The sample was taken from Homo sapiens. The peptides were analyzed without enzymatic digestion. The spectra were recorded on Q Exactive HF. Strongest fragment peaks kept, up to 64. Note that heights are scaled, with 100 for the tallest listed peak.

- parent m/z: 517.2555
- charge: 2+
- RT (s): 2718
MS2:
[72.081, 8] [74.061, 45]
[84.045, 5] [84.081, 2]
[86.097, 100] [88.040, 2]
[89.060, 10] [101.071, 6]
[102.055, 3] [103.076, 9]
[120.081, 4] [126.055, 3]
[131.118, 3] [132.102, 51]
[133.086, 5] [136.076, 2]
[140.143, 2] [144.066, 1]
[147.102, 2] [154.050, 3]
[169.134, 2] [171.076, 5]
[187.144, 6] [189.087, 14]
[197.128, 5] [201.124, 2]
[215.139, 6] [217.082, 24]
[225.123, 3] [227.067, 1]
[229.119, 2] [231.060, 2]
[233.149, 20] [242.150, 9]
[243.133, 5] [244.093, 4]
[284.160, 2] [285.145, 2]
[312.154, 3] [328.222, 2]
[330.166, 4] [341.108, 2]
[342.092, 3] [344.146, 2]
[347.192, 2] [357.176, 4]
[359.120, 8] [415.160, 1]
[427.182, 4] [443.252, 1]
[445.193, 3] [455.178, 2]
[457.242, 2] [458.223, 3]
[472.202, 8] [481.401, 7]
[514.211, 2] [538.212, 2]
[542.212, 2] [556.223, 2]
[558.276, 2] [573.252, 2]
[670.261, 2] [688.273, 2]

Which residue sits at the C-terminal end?
L/I = leucine or isoleucine.

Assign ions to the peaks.
y1+ +L = 132.102 | y2+ +T = 233.149 | b2+ +SE = 217.082 | b3+ +L = 330.166 | b4+ +Q = 458.223 | b5+ +D = 573.252 | b6+ +D = 688.273 | y2-H2O+ = 215.139 | y3-H2O+ = 328.222 | y4-H2O+ = 443.252 | y5-H2O+ = 558.276 | b3-H2O+ = 312.154 | b5-NH3+ = 556.223 | b6-H2O+ = 670.261 | a2+ = 189.087 | int. DL-CO = 201.124 | int. EL-H2O = 225.123 | int. DL = 229.119 | int. DD = 231.060 | int. LQ = 242.150 | int. EL = 243.133 | int. QD = 244.093 | int. DDL = 344.146 | int. LQD = 357.176 | int. QDD = 359.120 | int. DDLT = 445.193 | int. LQDD = 472.202 | Imm-T = 74.061 | Imm-E-H2O = 84.045 | Imm-L/I = 86.097 | Imm-D = 88.040 | Imm-Q = 101.071 | Imm-E = 102.055

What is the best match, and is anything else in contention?
SELQDDLTL 99%

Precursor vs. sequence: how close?
m/z (calc) = 517.2560; error = -1.0 ppm.

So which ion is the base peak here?
Ion Imm-L/I is the peak at m/z 86.097: the immonium ion of leucine or isoleucine.

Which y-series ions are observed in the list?
y1 and y2.